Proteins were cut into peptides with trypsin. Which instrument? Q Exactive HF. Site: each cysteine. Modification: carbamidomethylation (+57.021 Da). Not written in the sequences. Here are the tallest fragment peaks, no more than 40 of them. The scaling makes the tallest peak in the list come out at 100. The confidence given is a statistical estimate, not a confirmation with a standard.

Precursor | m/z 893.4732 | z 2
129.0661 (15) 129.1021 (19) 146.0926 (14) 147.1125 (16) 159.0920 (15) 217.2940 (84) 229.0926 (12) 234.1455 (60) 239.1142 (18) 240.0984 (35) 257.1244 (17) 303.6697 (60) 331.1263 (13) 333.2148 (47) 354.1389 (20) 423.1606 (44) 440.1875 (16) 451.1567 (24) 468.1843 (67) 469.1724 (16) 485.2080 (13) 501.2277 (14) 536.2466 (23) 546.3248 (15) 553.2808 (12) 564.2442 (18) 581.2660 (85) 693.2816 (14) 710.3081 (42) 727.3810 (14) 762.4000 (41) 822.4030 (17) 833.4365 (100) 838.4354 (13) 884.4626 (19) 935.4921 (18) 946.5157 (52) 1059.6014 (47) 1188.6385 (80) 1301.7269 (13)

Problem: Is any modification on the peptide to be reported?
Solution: No modifications to list.

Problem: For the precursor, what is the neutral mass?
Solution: 1784.932 Da, i.e. (m/z − 1.00728) × 2.

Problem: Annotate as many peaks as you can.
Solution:
147.1125	y1 +K
234.1455	y2 +S
333.2148	y3 +V
546.3248	y5 +NV
762.4000	y7 +SE
833.4365	y8 +A
946.5157	y9 +I
1059.6014	y10 +L
1188.6385	y11 +E
1301.7269	y12 +I
257.1244	b2 +QQ
485.2080	b4 +NN
129.1021	y1-H2O
239.1142	b2-H2O
240.0984	b2-NH3
354.1389	b3-NH3
468.1843	b4-NH3
581.2660	b5-NH3
710.3081	b6-NH3
822.4030	b7-H2O
935.4921	b8-H2O
884.4626	precursor-H2O²⁺
229.0926	int. NN
331.1263	int. SEN

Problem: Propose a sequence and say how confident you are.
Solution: QQNNIELIASENVVSK - 99%